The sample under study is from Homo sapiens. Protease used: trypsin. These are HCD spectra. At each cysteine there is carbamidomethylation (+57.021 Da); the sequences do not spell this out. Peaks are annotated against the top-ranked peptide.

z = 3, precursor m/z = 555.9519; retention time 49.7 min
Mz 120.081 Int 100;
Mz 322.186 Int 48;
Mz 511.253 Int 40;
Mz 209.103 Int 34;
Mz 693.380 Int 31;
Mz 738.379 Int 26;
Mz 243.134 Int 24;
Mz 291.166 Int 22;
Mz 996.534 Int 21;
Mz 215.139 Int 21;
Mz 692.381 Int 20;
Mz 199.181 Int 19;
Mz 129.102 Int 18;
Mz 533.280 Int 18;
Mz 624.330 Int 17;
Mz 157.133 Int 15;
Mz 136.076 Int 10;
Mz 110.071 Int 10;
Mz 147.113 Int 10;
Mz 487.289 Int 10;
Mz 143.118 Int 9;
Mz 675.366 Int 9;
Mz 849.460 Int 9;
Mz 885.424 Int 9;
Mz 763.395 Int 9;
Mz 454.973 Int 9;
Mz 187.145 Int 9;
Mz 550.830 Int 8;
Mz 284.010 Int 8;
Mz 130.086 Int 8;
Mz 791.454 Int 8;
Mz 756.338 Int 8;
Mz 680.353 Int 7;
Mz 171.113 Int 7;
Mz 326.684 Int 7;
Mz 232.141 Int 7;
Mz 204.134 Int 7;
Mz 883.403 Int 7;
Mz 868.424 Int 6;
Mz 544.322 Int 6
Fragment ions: y1 at 147.113; y2 at 204.134; y3 at 291.166; y5 at 511.253; y6 at 624.330; y7 at 738.379; b2 at 209.103; b3 at 322.186; b5 at 533.280; b6 at 680.353; y1-H2O at 129.102; y1-NH3 at 130.086; y8-NH3 at 868.424; b7-H2O at 763.395; internal LG-CO at 143.118; internal LG at 171.113; immonium H at 110.071; immonium F at 120.081; immonium Y at 136.076
Peptide: AHIPNFTFNLGYSGK
Posterior probability: 0.99
PTMs: none
Molecular formula: C78H112N20O21
Calculated mass: 1664.8311 Da
Intensity explained: 61%
From protein: Bifunctional heparan sulfate N-deacetylase/N-sulfotransferase 1 (NDST1, P52848)
Location: 347-361
Order not shown by the fragments: A1-H2, P4-N5, T7-F8, G11-Y12